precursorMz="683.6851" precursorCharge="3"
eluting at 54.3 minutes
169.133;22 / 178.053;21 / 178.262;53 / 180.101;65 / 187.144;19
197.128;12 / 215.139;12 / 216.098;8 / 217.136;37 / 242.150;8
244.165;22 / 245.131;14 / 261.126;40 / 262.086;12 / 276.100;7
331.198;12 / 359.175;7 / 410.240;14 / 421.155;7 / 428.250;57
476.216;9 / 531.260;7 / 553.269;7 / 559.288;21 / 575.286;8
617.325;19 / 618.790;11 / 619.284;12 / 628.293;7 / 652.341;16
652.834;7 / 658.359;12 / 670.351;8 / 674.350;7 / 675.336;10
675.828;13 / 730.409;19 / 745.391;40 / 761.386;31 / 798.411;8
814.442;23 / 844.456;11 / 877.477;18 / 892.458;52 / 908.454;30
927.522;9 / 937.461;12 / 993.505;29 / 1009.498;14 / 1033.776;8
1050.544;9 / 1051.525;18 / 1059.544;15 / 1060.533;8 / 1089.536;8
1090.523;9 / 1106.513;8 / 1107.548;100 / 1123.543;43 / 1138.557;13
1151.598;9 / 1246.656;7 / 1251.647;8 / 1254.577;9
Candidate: GKENQLQLSC(pam)FINQEVK
Conf.: 40%
Measured neutral mass: 2048.033 Da
Explained peaks: y5 = 617.325 | b6-H2O = 652.341 | b6 = 670.351 | y6 = 730.409 | b7 = 798.411 | y7 = 877.477 | y8 = 1051.525 | y9 = 1138.557 | y10 = 1251.647

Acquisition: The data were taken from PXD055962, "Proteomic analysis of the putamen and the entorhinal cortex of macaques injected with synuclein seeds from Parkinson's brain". Conditions of this sample: organism: Papio (baboon). Proteolysis: trypsin. Spectra were recorded on Orbitrap Fusion Lumos using HCD fragmentation.